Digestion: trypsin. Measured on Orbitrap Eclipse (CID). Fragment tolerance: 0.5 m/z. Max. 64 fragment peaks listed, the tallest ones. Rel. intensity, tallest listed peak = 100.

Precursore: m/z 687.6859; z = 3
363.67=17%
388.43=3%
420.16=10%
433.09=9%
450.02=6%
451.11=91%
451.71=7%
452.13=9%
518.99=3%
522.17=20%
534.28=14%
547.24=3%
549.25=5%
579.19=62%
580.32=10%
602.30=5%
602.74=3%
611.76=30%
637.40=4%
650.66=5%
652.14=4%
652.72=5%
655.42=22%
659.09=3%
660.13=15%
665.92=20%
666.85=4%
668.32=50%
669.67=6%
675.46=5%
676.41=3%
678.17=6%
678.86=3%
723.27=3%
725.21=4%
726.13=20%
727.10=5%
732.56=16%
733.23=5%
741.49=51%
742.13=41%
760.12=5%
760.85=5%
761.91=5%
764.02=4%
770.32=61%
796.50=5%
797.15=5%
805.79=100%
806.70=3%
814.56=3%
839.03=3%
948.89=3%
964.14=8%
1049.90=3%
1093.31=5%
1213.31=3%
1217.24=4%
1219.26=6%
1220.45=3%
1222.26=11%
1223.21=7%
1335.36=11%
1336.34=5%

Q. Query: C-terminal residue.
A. Residue: lysine (K).

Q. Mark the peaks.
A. 451.11: y1, 522.17: y2, 579.19: y3, 726.13: y4, 363.67: y4²⁺, 420.16: y5²⁺, 549.25: y7²⁺, 433.09: b1, 534.28: b2, 760.12: b4, 964.14: b6, 1093.31: b7, 547.24: b7²⁺, 1222.26: b8, 611.76: b8²⁺, 1335.36: b9, 668.32: b9²⁺, 741.49: b10²⁺, 770.32: b11²⁺, 805.79: b12²⁺, 732.56: b10-H2O²⁺, 580.32: y3 isotope, 727.10: y4 isotope, 1223.21: b8 isotope, 1336.34: b9 isotope

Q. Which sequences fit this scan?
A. [TMTpro]-QTPEGM[Oxidation]EELM[Oxidation]GAK[TMTpro]
Certainty: 0.99

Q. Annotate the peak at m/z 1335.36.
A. Peak at m/z 1335.36, assigned b9: the first 9 residues (QTPEGMEEL), charge 1+.

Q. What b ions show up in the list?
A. b1, b2, b4, b6, b7, b8, b9, b10, b11 and b12.

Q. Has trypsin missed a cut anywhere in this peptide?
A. No missed sites.

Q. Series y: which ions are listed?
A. y1, y2, y3, y4, y5 and y7.